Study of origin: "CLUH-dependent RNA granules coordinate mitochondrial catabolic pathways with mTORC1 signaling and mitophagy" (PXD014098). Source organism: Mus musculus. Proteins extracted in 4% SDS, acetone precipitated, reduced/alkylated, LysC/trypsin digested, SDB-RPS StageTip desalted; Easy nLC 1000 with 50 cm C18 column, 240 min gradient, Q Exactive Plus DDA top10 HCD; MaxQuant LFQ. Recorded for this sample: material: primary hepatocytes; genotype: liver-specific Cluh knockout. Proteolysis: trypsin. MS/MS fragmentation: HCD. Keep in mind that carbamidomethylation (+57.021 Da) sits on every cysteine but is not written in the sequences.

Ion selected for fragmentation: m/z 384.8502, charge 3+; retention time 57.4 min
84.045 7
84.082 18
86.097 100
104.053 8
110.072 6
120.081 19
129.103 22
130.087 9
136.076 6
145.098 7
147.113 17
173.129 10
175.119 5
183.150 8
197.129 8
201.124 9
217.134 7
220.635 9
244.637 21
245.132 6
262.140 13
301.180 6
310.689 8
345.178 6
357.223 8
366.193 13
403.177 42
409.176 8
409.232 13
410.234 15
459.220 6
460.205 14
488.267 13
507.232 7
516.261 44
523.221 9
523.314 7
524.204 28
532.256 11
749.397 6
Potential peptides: {"MRDILN(deam)M(ox)DK": 0.98}
PTMs: deamidation on N6 and oxidation on M7
Formula: C46H81N13O17S2
Monoisotopic mass: 1151.5315 Da
Precursor mass error: -2.3 ppm
Bonds covered: 6 of 8
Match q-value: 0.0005
Source protein: Carbamoyl-phosphate synthase [ammonia], mitochondrial (Cps1, Q8C196)
Location: 881-889
Fragment annotation:
imm. L/I: 86.097
b_4+: 516.261
b_3+: 403.177
y_4+: 524.204
y_1-H2O+: 129.103
imm. K-NH3: 84.082
y_1+: 147.113
y_4-CH4SO+: 460.205
a_4+: 488.267
y_2+: 262.140
y_1-NH3+: 130.087
y_3+: 409.176
imm. M: 104.053
y_3-CH4SO+: 345.178